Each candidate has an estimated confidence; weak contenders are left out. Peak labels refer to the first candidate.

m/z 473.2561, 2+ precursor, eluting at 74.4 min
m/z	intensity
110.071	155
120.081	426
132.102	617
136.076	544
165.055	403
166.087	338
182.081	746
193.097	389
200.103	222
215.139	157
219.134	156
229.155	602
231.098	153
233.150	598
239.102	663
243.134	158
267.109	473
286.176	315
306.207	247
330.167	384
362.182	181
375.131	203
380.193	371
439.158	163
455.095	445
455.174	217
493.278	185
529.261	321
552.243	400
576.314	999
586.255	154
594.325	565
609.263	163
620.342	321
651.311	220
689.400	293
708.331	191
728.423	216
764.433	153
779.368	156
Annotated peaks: y1+ 182.081 | y2+ 239.102 | b2+ 267.109 | b3+ 380.193 | b4+ 493.278 | b5+ 594.325 | b7+ 764.433 | b3-H2O+ 362.182 | b5-H2O+ 576.314 | b6-H2O+ 689.400 | Imm-H 110.071 | Imm-Y 136.076
Top hit: HEIITIGY (prob. 99%)
Modifications: none | Calculated mass: 944.4967 Da | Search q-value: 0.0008

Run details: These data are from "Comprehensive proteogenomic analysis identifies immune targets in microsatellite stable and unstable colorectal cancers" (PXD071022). The sample under study is from Homo sapiens. Experimental condition: material: primary tumor tissue (rectum); clinical group: rectum adenocarcinoma; extract: HLA class I peptides (W6/32 immunoprecipitation). The peptides were measured without protease digestion. Spectrometer: Orbitrap Ascend.